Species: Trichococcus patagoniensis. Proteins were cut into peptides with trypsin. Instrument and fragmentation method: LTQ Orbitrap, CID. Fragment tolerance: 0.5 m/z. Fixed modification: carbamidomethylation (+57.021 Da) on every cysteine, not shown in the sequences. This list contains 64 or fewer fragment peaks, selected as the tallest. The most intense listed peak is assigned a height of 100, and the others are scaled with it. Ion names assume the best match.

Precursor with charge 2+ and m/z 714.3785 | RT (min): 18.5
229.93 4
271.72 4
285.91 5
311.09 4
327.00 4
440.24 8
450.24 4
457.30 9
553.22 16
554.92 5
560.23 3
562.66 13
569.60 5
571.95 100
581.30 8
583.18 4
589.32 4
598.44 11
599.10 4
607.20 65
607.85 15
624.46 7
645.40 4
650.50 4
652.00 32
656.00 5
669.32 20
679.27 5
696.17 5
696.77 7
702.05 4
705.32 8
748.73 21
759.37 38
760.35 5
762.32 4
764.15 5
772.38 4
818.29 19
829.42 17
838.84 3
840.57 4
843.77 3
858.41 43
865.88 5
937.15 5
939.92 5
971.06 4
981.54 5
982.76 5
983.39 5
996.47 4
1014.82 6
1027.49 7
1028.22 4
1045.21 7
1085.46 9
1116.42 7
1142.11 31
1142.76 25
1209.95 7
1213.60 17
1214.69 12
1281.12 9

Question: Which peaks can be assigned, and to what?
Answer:
571.95  y_11^2
607.20  y_12^2
1142.76  y_11
1213.60  y_12
829.42  y_8
1214.69  y_12+i
598.44  y_12-H2O^2
705.32  prec-H2O^2
581.30  b_6-H2O
1027.49  y_10-H2O
983.39  b_10
772.38  y_7
560.23  y_5

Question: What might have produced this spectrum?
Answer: TLAPSEGPDDVKAK
Confidence: secure, 99%